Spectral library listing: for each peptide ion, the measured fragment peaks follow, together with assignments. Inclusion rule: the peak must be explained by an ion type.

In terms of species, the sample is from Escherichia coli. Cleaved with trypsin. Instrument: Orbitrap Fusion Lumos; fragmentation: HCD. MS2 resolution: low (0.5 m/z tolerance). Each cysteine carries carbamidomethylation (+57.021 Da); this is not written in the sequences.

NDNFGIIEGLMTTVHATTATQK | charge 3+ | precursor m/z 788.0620
230.2,1.000 b2
857.5,0.633 y8
344.3,0.508 b3
720.5,0.391 y7
1158.7,0.370 y11
120.3,0.354 immonium F
129.3,0.335 y1-H2O
1289.7,0.300 y12
649.5,0.293 y6
429.3,0.282 y4-H2O or y8(2+)
851.7,0.272 y16(2+)
1057.6,0.260 y10
956.6,0.249 y9
258.3,0.246 y2-NH3
730.7,0.244 y14(2+)
548.4,0.238 y5
858.6,0.238 y8 13C
531.3,0.231 b5-NH3 or y5-NH3
795.1,0.216 y15(2+)
257.3,0.204 y2-H2O
1159.7,0.191 y11 13C
376.4,0.186 y3
721.6,0.185 y7 13C
491.3,0.176 b4
645.5,0.170 y12(2+)
147.3,0.163 y1
447.4,0.162 y4
1290.7,0.152 y12 13C
Match probability: 99%